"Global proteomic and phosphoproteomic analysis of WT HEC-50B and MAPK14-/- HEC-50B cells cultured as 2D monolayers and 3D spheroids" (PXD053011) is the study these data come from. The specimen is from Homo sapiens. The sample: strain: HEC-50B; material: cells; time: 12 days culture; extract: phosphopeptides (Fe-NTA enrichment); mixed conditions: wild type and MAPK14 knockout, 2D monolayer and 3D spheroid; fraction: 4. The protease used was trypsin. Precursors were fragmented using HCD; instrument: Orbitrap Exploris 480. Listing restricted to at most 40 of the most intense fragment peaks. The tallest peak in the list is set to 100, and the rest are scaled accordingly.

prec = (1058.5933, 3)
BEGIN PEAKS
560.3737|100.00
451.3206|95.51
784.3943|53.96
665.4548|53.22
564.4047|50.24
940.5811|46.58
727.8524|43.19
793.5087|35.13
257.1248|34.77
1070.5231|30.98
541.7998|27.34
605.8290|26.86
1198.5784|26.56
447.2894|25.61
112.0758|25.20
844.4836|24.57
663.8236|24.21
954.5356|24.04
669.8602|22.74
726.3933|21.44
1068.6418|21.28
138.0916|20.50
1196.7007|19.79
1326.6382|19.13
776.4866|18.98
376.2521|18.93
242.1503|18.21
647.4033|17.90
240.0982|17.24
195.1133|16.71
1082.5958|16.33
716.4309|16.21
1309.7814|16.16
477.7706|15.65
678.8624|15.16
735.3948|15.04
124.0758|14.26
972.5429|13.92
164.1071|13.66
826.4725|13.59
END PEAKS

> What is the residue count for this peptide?
The peptide is 22 residues long.

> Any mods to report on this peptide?
Yes. To report: a TMTpro tag on the N-terminus, phosphorylation on S5 and a TMTpro tag on K22.

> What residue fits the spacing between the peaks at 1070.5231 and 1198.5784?
The observed gap, 128.0553, agrees with the residue mass of glutamine (Q), 128.0586.

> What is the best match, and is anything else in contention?
(+304.21)-AALSS(+79.97)QQQQQLALLLQQFQTLK(+304.21) (confidence 0.95)

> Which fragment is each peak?
| m/z | ion |
|---|---|
| 451.3206 | y1 |
| 564.4047 | y2 |
| 665.4548 | y3 |
| 793.5087 | y4 |
| 940.5811 | y5 |
| 1068.6418 | y6 |
| 1196.7007 | y7 |
| 1309.7814 | y8 |
| 376.2521 | b1 |
| 447.2894 | b2 |
| 560.3737 | b3 |
| 647.4033 | b4 |
| 1070.5231 | b7 |
| 1198.5784 | b8 |
| 1326.6382 | b9 |
| 776.4866 | y4-NH3 |
| 716.4309 | b5-H3PO4 |
| 844.4836 | b6-H3PO4 |
| 972.5429 | b7-H3PO4 |
| 242.1503 | internal QL |
| 257.1248 | internal QQ |

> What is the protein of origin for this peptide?
GRB10-interacting GYF protein 2 (GIGYF2, Q6Y7W6), residues 646 to 667.

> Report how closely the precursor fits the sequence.
The calculated value is m/z 1058.5908, and the resulting error is +2.3 ppm.

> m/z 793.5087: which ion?
Ion y4 is the peak at m/z 793.5087: the last 4 residues (QTLK), charge 1+.